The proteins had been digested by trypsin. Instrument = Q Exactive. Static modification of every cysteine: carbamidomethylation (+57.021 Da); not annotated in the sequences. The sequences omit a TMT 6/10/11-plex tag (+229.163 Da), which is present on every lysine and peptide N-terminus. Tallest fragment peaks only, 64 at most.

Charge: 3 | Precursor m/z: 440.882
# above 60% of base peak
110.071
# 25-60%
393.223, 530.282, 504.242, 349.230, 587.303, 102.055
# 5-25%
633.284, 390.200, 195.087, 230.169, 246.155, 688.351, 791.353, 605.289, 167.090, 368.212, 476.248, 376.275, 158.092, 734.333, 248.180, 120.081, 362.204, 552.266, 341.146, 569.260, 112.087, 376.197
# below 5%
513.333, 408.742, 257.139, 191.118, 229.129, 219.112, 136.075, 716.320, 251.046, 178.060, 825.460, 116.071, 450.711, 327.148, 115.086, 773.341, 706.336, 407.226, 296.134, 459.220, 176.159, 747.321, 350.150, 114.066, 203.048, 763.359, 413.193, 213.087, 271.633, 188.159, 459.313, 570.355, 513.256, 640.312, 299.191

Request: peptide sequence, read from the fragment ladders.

The uncharged mass of the precursor at m/z 440.882 (3+) is 1319.624 Da.

Here is the y series, read from the C-terminus and starting from water plus a proton (19.018):
y2 246.155: +227.137 = a gap, perhaps A + R, or L/I + N, or Q + V
y3 393.223: +147.068 = F
y4 530.282: +137.059 = H
y5 587.303: +57.021 = G
y6 688.351: +101.048 = T
Delta (MH+ - last y): 632.28 = an unresolved gap

b series, read from the N-terminus, beginning at a proton (1.007):
b1 390.200: +389.193 = C(+57.02) with the terminal +229.16
b2 504.242: +114.042 = N
b3 633.284: +129.042 = E
b4 734.333: +101.049 = T
b5 791.353: +57.020 = G

That gives CNETGHF[227.137 Da]; these steps do not settle the rest.

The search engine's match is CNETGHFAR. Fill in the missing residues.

Gap 227.137 -> AR (227.138)
Its calculated mass is 1319.624 Da, and the precursor gives 1319.624.

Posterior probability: 99%
Assignments:
| m/z | ion |
|---|---|
| 102.055 | imm E |
| 110.071 | imm H |
| 112.087 | imm R-NH3 |
| 120.081 | imm F |
| 158.092 | y1-NH3 |
| 191.118 | int FA-CO |
| 195.087 | int GH |
| 219.112 | int FA |
| 229.129 | y2-NH3 |
| 230.169 | whole tag |
| 246.155 | y2 |
| 296.134 | int TGH |
| 362.204 | a1 |
| 376.197 | y3-NH3 |
| 390.200 | b1 |
| 393.223 | y3 |
| 413.193 | int GHFA |
| 476.248 | a2 |
| 504.242 | b2 |
| 513.256 | y4-NH3 |
| 530.282 | y4 |
| 587.303 | y5 |
| 605.289 | a3 |
| 633.284 | b3 |
| 688.351 | y6 |
| 706.336 | a4 |
| 716.320 | b4-H2O |
| 734.333 | b4 |
| 763.359 | a5 |
| 773.341 | b5-H2O |
| 791.353 | b5 |